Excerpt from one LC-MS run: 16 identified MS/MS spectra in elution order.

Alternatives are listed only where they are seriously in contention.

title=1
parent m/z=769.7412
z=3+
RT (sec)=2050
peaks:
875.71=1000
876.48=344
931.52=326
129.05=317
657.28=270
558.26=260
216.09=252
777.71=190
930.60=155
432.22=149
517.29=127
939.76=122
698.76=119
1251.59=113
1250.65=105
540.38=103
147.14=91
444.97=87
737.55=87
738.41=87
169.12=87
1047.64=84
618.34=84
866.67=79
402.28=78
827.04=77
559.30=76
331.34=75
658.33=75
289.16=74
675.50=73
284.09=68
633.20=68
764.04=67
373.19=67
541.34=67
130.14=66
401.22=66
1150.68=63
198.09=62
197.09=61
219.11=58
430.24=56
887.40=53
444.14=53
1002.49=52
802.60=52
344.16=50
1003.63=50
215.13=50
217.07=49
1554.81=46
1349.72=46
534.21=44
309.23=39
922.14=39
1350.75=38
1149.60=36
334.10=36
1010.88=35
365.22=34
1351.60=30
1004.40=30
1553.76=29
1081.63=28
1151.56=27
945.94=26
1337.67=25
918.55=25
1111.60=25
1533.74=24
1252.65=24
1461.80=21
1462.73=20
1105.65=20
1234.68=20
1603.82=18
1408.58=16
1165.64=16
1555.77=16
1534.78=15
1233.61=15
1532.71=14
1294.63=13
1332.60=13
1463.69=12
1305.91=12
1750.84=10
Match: LTSKQPVGFVTFDNRAGAEAAK - 99%
Calculated mass: 2306.2019 Da | Precursor error: -0.1 ppm | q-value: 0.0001
Peak labels: y1 147.14; y3 289.16; y7++ 309.23; y9 887.40; y10 1002.49; y11 1149.60; y12 1250.65; y13 1349.72; y13++ 675.50; y15 1553.76; y15++ 777.71; y16++ 827.04; y17++ 875.71; y18++ 939.76; y20+++ 698.76; b2 215.13; b4 430.24; b4++ 216.09; b5 558.26; y1-H2O 129.05; y4-NH3 401.22; b2-H2O 197.09; b3-H2O 284.09; b5-H2O 540.38; b7-NH3 737.55; a4 402.28; a9 or y18-H2O++ 930.60; b5 iso1 559.30; y13 iso1 1350.75

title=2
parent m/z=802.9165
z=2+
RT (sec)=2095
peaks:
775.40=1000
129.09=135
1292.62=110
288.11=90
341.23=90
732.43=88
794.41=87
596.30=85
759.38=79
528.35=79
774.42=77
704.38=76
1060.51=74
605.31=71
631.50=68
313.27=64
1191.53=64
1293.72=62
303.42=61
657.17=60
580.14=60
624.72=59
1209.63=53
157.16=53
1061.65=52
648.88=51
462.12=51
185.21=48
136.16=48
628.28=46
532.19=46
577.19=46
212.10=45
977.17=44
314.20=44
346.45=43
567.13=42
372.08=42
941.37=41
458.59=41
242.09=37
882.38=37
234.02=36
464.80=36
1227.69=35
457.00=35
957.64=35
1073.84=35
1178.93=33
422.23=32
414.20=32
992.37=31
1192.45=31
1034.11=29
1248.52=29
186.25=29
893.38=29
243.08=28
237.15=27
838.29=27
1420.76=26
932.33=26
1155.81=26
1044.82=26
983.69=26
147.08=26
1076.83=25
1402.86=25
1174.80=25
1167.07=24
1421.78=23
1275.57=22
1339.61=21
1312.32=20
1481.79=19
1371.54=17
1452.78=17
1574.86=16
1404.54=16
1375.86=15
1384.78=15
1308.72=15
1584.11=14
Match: AIQTMNGMLLNDRK - 99%
Calculated mass: 1603.8174 Da | Precursor error: +0.6 ppm | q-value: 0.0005
Peak labels: y1 147.08; y4 532.19; y9 1060.51; y10 1191.53; y10++ 596.30; y11 1292.62; y12 1420.76; b2 185.21; b3 313.27; b4 414.20; y1-H2O 129.09; y5-NH3 628.28; y11-NH3 1275.57; b5-NH3 528.35; a2 157.16; y9 iso1 1061.65; y10 iso1 1192.45; y11 iso1 1293.72; y12 iso1 1421.78

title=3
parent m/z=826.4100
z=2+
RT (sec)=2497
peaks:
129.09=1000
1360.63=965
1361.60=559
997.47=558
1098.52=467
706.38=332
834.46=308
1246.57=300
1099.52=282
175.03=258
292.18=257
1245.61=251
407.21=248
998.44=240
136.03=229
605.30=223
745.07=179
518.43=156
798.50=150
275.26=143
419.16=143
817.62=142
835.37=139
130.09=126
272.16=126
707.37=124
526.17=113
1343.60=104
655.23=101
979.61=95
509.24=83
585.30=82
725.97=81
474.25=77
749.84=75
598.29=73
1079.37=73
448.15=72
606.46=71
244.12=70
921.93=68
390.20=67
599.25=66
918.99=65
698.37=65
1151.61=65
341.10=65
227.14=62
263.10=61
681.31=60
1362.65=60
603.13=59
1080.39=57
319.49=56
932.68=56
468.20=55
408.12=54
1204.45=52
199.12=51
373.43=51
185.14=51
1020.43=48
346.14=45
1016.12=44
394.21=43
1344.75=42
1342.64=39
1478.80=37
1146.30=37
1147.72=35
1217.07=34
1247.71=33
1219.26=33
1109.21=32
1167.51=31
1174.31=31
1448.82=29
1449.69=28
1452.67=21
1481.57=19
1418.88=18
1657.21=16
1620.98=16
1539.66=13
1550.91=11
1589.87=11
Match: YKDFTYQTSPVFR - 99%
Calculated mass: 1650.8042 Da | Precursor error: +0.8 ppm | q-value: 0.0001
Peak labels: y1 175.03; y4 518.43; y5 605.30; y6 706.38; y7 834.46; y8 997.47; y9 1098.52; y10 1245.61; y11 1360.63; y12++ 745.07; b2 292.18; b3 407.21; b5 655.23; y11-H2O 1342.64; y11-NH3 1343.60; b2-NH3 275.26; b3-NH3 390.20; a4 526.17; precursor-H2O++ 817.62; b3 iso1 408.12; y5 iso1 606.46; y6 iso1 707.37; y7 iso1 835.37; y8 iso1 998.44; y9 iso1 1099.52; y11-NH3 iso1 1344.75; y11 iso1 1361.60

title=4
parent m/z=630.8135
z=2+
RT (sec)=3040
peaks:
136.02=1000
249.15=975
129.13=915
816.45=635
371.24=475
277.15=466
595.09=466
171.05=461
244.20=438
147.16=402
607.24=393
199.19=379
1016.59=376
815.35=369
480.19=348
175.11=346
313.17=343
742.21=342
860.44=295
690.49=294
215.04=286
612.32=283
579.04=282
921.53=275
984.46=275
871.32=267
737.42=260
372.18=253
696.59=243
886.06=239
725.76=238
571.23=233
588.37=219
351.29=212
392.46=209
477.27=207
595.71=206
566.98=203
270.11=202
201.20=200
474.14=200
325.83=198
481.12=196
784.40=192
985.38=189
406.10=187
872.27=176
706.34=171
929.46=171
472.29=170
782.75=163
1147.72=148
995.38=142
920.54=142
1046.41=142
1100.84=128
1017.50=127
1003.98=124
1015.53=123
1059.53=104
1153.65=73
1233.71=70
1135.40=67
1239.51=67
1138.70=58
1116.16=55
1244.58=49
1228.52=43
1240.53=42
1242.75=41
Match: LYLEYVEM(+15.99)GK - 99%
Calculated mass: 1259.6108 Da | Precursor error: +1.3 ppm | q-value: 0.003
Peak labels: y1 147.16; y3 351.29; y4 480.19; y6 742.21; y7 871.32; y8 984.46; b2 277.15; y1-H2O 129.13; a2 249.15; imm Y 136.02; y7 iso1 872.27; y8 iso1 985.38

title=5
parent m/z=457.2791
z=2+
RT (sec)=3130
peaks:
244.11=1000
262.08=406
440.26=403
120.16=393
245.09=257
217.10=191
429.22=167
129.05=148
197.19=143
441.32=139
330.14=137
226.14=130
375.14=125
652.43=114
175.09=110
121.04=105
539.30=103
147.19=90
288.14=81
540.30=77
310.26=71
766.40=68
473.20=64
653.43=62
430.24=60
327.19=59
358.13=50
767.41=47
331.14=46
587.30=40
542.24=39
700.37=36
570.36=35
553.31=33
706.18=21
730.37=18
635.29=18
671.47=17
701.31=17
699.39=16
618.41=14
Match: FNLVPVPK - 99%
Calculated mass: 912.5433 Da | Precursor error: +0.4 ppm | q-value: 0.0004
Peak labels: y1 147.19; y2 244.11; y4 440.26; y5 539.30; y6 652.43; y7 766.40; b2 262.08; b3 375.14; b7 767.41; y1-H2O 129.05; y2-H2O 226.14; b3-NH3 358.13; b5-H2O 553.31; y4 iso1 441.32

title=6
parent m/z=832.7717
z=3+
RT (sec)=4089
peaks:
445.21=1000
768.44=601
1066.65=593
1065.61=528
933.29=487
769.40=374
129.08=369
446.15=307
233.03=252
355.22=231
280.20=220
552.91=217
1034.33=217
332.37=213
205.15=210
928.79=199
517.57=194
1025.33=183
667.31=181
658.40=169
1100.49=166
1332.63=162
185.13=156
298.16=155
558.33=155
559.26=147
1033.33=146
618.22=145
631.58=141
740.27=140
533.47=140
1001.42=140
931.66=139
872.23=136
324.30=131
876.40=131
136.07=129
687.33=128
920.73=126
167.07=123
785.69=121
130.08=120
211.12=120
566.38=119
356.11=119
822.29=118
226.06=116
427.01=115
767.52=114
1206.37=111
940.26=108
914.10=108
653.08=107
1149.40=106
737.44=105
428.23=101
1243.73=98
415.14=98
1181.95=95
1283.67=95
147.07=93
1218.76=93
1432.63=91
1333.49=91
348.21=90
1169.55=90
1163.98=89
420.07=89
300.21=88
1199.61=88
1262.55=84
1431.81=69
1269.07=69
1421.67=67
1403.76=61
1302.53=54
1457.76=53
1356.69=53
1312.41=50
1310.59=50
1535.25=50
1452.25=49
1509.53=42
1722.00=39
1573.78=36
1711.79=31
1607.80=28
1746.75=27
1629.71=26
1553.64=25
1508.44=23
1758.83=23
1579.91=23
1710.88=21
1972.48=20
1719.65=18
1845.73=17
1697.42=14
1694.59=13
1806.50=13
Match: TMVSQQDKDVEAVPSIPLIPGSGK - 99%
Calculated mass: 2495.2941 Da | Precursor error: -0.3 ppm | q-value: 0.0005
Peak labels: y1 147.07; y4 348.21; y5 445.21; y6 558.33; y8 768.44; y11 1065.61; y11++ 533.47; y13++ 618.22; b2 233.03; b9 1033.33; b9++ 517.57; b11++ 631.58; b12 1332.63; b13 1431.81; y1-H2O 129.08; b16-H2O 1710.88; b16-NH3 1711.79; a2 205.15; y5 iso1 446.15; y8 iso1 769.40; b12 iso1 1333.49

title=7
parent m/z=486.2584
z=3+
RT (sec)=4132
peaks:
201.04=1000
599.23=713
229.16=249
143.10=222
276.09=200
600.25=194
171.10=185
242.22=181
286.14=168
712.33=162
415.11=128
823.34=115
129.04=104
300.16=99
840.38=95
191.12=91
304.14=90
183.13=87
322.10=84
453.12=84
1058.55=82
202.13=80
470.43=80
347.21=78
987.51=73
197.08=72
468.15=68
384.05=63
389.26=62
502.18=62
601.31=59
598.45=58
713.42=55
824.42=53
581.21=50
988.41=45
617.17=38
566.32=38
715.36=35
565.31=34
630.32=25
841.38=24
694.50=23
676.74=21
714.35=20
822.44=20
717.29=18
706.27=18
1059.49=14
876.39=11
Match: DLGLAFQIPSHMK - 99%
Calculated mass: 1455.7544 Da | Precursor error: -0.7 ppm | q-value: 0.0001
Peak labels: y3 415.11; y4 502.18; y5 599.23; y6 712.33; y7 840.38; y8 987.51; y9 1058.55; b2 229.16; b3 286.14; y1-H2O 129.04; a2 201.04; y5++ or b6-H2O++ 300.16; y5 iso1 600.25; y6 iso1 713.42; y7 iso1 841.38; y8 iso1 988.41; y9 iso1 1059.49

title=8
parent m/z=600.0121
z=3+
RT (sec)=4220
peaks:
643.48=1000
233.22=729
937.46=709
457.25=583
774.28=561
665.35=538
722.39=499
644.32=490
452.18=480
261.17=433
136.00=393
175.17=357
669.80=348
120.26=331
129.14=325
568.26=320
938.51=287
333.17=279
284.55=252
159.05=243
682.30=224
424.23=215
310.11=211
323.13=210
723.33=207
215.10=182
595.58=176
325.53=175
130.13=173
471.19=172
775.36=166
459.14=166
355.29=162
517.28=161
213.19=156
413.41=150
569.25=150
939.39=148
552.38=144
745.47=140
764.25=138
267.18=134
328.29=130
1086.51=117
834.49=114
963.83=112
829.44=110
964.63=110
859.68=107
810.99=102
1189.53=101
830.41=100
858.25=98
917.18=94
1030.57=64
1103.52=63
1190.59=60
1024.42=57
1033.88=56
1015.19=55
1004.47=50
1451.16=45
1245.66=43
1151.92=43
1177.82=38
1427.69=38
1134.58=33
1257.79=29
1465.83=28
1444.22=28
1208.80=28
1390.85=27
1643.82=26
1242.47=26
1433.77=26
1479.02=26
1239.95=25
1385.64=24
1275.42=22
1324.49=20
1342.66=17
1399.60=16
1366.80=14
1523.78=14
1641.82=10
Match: LTILAPPQELGPPPAQR - 99%
Calculated mass: 1797.0149 Da | Precursor error: -0.2 ppm | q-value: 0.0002
Peak labels: y1 175.17; y4 471.19; y5 568.26; y6 665.35; y6++ 333.17; y7 722.39; y11 1189.53; y11++ 595.58; b2 215.10; b3 328.29; b8 834.49; b3-H2O 310.11; y5 iso1 569.25; y7 iso1 723.33; y11 iso1 1190.59

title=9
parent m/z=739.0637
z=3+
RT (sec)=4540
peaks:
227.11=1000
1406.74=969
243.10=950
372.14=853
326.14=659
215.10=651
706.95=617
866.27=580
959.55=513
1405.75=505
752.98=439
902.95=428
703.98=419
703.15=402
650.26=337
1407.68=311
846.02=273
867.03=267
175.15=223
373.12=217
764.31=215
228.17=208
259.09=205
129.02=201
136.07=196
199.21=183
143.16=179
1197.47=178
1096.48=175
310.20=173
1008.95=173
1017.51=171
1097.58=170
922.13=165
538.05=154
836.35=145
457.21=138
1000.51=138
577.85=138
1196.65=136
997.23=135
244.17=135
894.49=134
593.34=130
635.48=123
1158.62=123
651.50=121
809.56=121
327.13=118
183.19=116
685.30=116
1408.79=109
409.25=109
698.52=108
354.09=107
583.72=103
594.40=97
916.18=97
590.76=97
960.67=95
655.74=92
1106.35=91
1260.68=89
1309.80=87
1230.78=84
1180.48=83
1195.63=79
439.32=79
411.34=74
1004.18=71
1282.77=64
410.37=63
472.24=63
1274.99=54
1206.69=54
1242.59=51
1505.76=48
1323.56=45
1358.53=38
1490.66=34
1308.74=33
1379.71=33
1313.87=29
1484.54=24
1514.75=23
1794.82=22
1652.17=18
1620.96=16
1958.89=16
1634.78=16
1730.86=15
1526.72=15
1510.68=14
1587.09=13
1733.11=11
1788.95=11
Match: IEEIPEVPLVVEDKVESYK - 99%
Calculated mass: 2214.1671 Da | Precursor error: +1.0 ppm | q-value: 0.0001
Peak labels: y2 310.20; y3++ 199.21; y8 997.23; y9 1096.48; y10 1195.63; y11 1308.74; y12 1405.75; y12++ 703.15; y13++ 752.98; y15 1730.86; y15++ 866.27; y15+++ 577.85; b2 243.10; b3 372.14; y1-H2O 129.02; b3-H2O 354.09; b15-H2O++ 836.35; a2 215.10; a4 457.21; imm Y 136.07; b3 iso1 373.12

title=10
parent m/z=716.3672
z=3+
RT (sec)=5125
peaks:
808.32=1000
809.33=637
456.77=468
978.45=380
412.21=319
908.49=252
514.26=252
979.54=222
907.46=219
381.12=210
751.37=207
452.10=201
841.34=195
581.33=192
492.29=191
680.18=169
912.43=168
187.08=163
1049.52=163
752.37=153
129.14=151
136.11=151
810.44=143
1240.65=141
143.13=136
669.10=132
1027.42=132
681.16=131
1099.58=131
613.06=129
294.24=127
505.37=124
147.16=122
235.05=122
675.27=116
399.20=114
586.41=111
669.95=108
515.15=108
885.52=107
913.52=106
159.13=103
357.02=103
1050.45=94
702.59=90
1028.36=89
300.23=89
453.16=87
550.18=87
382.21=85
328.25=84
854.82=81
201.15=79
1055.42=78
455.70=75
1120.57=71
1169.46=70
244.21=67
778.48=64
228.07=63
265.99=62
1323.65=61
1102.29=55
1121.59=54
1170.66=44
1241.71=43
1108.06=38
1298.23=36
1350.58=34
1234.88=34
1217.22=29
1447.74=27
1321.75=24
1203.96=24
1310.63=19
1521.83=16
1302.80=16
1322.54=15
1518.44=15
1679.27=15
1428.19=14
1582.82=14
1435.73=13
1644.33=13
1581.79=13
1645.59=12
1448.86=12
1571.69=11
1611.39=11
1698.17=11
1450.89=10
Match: VSPLTSDPTEAAAVGAVEASFK - 99%
Calculated mass: 2146.0794 Da | Precursor error: +0.2 ppm | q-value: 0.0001
Peak labels: y1 147.16; y2 294.24; y3 381.12; y4 452.10; y5 581.33; y6 680.18; y7 751.37; y8 808.32; y9 907.46; y10 978.45; y11 1049.52; y12 1120.57; y14 1350.58; y15 1447.74; b2 187.08; b8++ 399.20; b10 1027.42; b10++ 514.26; b11++ 550.18; b12 1169.46; b13 1240.65; y1-H2O 129.14; b3-H2O 265.99; b14-H2O 1321.75; a2 159.13; y8 iso1 809.33; y10 iso1 979.54; b10 iso1 1028.36; y11 iso1 1050.45; y12 iso1 1121.59; b12 iso1 1170.66; b13 iso1 1241.71; y15 iso1 1448.86

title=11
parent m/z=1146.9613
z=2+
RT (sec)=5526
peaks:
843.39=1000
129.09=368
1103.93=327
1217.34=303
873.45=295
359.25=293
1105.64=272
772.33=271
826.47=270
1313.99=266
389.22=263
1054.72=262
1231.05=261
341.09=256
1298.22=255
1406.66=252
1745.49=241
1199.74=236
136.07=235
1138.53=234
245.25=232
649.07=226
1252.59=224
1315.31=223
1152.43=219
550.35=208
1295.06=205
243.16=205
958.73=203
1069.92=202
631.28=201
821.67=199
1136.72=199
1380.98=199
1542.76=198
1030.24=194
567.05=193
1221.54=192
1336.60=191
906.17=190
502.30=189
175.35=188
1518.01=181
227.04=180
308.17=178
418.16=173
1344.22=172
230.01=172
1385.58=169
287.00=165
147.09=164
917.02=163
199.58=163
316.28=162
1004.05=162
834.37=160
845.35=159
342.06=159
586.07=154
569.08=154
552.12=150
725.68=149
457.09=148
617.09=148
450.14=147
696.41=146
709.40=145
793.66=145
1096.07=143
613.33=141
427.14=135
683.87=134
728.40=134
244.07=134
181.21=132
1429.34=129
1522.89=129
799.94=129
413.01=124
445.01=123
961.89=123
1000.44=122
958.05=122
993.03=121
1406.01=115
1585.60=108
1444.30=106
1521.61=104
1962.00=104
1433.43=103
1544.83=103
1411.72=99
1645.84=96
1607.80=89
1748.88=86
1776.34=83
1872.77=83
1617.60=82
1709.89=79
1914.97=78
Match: (+42.01)-AENDNWDADDFDPEDLNQK - 99%
Calculated mass: 2291.9091 Da | Precursor error: -0.4 ppm | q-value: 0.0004
Peak labels: y1 147.09; y3 389.22; y4 502.30; y7 843.39; y9 1105.64; y12 1406.66; y13 1521.61; b2 243.16; b6 772.33; y1-H2O 129.09; y6-H2O 728.40; y7-NH3 826.47; b12-NH3 1433.43

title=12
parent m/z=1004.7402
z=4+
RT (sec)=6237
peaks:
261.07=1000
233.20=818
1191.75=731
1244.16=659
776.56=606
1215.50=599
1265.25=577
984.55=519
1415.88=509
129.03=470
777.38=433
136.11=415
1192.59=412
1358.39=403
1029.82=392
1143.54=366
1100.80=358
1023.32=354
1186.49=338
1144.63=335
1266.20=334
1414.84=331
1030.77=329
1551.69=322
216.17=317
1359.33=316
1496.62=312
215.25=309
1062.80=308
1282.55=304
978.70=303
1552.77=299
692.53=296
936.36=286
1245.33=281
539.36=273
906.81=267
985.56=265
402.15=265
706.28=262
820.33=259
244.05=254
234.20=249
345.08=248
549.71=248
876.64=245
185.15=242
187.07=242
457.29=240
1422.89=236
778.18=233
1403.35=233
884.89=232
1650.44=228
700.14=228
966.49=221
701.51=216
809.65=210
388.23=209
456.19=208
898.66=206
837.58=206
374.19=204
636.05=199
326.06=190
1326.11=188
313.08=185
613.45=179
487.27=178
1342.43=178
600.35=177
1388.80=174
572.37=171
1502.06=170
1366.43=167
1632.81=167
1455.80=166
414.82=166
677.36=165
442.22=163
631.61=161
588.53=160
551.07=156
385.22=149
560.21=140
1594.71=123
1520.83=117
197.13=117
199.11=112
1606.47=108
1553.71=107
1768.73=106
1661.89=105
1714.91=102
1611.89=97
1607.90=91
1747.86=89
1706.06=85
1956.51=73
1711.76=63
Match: LFLTNESGYYLDISLYKEVTDPATGQIMFHSYGDK - 98%
Calculated mass: 4014.9237 Da | Precursor error: +2.0 ppm | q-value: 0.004
Peak labels: y6 706.28; y8 984.55; y10++ 613.45; y11 1282.55; y12++ 692.53; y14 1551.69; y14++ 776.56; y19++ 1062.80; y22++ 1244.16; y24++ 1358.39; y25++ 1414.84; y26++ 1496.62; y28++ 1606.47; b2 261.07; b3 374.19; y1-H2O 129.03; b4-H2O 457.29; b5-NH3 572.37; b15-H2O 1711.76; a2 233.20; imm Y 136.11; y8 iso1 985.56; y14 iso1 1552.77

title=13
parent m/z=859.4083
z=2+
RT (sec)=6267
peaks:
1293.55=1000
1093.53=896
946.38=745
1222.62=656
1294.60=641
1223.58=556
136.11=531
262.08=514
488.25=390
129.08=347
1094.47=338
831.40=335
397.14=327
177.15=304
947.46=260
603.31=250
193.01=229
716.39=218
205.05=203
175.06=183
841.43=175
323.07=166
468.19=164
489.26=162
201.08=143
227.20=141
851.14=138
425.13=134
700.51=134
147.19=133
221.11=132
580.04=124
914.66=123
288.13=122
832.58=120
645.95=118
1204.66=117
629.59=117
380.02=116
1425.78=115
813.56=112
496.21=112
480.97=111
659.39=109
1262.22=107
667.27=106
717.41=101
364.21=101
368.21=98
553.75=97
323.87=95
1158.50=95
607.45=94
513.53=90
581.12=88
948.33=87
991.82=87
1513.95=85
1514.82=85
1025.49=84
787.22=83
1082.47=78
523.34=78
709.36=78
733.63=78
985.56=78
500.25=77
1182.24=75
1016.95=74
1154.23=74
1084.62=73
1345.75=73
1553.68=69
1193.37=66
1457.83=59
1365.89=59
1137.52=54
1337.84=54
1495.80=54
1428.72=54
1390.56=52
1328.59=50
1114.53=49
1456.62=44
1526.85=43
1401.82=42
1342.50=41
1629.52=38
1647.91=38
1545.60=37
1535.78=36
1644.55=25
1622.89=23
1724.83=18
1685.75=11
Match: GFGYAEFDDLDSLLR - 99%
Calculated mass: 1716.7995 Da | Precursor error: +1.5 ppm | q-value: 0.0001
Peak labels: y1 175.06; y2 288.13; y4 488.25; y5 603.31; y6 716.39; y7 831.40; y8 946.38; y9 1093.53; y10 1222.62; y11 1293.55; y12 1456.62; b2 205.05; b3 262.08; b4 425.13; b5 496.21; y13-H2O 1495.80; a2 177.15; a4 397.14; a5 468.19; imm Y 136.11; y4 iso1 489.26; y6 iso1 717.41; y7 iso1 832.58; y8 iso1 947.46; y9 iso1 1094.47; y10 iso1 1223.58; y11 iso1 1294.60

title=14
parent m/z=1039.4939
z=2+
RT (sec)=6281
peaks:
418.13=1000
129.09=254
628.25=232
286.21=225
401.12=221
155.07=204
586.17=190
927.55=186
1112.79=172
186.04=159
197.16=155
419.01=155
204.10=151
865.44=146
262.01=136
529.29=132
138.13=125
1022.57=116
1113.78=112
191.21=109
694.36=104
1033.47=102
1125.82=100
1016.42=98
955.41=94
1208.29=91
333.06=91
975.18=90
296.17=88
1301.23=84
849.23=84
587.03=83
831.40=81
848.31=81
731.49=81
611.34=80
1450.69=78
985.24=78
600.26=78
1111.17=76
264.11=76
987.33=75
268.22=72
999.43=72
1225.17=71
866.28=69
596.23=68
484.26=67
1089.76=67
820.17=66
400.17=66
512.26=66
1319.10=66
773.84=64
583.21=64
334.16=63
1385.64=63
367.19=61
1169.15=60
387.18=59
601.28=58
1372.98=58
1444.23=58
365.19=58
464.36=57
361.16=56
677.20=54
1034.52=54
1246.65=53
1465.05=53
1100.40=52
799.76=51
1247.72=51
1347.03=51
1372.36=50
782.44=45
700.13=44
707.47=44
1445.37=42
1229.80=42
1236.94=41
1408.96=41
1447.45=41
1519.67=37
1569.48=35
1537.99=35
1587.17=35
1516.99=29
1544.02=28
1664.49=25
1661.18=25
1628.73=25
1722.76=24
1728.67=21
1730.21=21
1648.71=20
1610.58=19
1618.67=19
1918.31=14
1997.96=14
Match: FNAPVVPSTFNFGNPAPGMN - 90%
Calculated mass: 2076.9727 Da | Precursor error: +0.2 ppm | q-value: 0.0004
Peak labels: y2 264.11; y4 418.13; y6 586.17; y7 700.13; y14 1450.69; y16 1648.71; b2 262.01; b3 333.06; b5 529.29; b6 628.25; y4-H2O 400.17; y4-NH3 401.12; y17-NH3 1728.67; b5-NH3 512.26; b6-NH3 611.34; a6 600.26; y4 iso1 419.01; y6 iso1 587.03

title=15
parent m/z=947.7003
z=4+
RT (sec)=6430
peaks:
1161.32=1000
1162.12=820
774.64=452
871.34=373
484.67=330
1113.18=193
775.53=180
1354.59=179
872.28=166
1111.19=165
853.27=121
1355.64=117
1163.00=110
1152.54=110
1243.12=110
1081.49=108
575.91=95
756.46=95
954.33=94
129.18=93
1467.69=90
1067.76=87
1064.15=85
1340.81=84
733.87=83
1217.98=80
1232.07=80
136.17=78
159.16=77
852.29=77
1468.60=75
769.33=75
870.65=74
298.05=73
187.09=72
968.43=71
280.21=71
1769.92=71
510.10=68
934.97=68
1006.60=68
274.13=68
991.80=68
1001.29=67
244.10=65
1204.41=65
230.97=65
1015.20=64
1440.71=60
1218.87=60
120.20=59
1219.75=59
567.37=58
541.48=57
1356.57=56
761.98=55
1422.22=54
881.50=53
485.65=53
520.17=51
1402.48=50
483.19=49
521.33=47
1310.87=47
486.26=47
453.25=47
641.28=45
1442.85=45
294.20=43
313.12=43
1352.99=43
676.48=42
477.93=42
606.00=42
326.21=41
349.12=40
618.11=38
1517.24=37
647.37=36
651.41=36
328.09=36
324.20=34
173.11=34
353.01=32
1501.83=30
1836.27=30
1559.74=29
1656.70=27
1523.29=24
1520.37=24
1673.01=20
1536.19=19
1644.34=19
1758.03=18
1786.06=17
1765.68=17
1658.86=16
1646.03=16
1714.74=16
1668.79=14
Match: HGSVEMDDPLSADLPPEEVLSETEIDEGFKNLFK - 99%
Calculated mass: 3786.7822 Da | Precursor error: -2.7 ppm | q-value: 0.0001
Peak labels: y2 294.20; y10++ 606.00; y12 1440.71; y14 1656.70; y15 1769.92; y18++ 1064.15; y20++ 1161.32; y20+++ 774.64; y23++ 1310.87; b6 641.28; b7 756.46; b8 871.34; b9 968.43; b9++ 484.67; b10 1081.49; b13 1354.59; b14 1467.69; y1-H2O 129.18; b8-H2O 853.27; b11-H2O++ 575.91; y20-NH3++ or y20-H2O++ 1152.54; y21++ or y33+++ 1217.98; imm F 120.20; b8 iso1 872.28; b13 iso1 1355.64; b14 iso1 1468.60

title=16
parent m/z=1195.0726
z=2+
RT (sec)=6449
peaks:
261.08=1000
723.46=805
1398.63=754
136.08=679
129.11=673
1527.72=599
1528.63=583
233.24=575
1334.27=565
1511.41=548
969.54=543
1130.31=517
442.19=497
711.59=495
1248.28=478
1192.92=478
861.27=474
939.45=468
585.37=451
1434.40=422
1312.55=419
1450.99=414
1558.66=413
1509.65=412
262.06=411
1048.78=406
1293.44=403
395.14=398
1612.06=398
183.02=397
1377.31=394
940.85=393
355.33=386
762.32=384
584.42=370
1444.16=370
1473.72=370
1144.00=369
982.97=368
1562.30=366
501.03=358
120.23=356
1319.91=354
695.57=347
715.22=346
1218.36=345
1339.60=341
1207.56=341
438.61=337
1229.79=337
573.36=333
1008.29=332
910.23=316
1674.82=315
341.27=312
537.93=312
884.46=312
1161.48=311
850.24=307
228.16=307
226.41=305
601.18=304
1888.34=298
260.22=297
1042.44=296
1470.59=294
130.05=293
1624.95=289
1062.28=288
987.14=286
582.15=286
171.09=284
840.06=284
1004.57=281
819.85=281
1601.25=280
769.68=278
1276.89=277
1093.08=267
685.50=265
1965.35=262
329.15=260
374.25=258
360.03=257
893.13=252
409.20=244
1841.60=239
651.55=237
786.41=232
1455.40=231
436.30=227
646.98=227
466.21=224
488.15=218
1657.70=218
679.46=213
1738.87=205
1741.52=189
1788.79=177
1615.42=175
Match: LFIGGLNFETNEDCLEQAFTK - 99%
Calculated mass: 2388.1308 Da | Precursor error: -0.0 ppm | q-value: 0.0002
Peak labels: y3 395.14; y4 466.21; y6 723.46; y8 939.45; y12 1398.63; y13 1527.72; y14 1674.82; y15 1788.79; b2 261.08; b3 374.25; b5 488.15; b6 601.18; b7 715.22; y1-H2O 129.11; y14-NH3 1657.70; a2 233.24; imm F 120.23; y13 iso1 1528.63

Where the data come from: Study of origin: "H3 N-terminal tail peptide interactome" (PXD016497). The specimen is from Xenopus laevis. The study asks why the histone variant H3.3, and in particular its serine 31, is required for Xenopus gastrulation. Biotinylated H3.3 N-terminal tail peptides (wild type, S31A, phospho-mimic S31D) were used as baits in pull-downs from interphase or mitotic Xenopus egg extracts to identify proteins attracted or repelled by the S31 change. Sample conditions: material: egg extract; extract: biotinylated H3.3 N-terminal tail peptide pull-down, streptavidin beads. Proteins were digested with trypsin. Instrument: Orbitrap Fusion (fragmentation by HCD). Low-resolution MS/MS; allow 0.5 m/z on fragment masses.